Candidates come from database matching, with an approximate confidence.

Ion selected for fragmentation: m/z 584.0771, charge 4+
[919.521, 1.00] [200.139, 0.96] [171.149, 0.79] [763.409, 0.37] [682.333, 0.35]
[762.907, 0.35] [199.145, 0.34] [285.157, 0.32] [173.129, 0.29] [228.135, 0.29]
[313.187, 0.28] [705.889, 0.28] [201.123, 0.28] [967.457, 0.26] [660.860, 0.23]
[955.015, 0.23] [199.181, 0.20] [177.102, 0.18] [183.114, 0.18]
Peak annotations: 919.52: y8, 660.86: y12(2+), 762.91: y14(2+), 199.15: b2, 313.19: b3, 171.15: a2, 200.14: internal AK, 228.14: internal NI, 285.16: internal NIG, 763.41: y14(2+) iso1
Top hit: VVNIGGLGVGFDSAKPLTGEFKK, probability 0.60; alternatively anything else, probability 0.40
Observed mass: 2332.279 Da

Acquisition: The specimen is from Caenorhabditis elegans. Sample details: material: whole animals, neuronal proteins labelled by TurboID; genotype: pkc-1(nj3) loss of function; pan-neuronal TurboID; time: young adult; extract: streptavidin-enriched proteins, total peptides. Protease for the digest: trypsin. Fragment spectra were generated by HCD and measured on Q Exactive HF.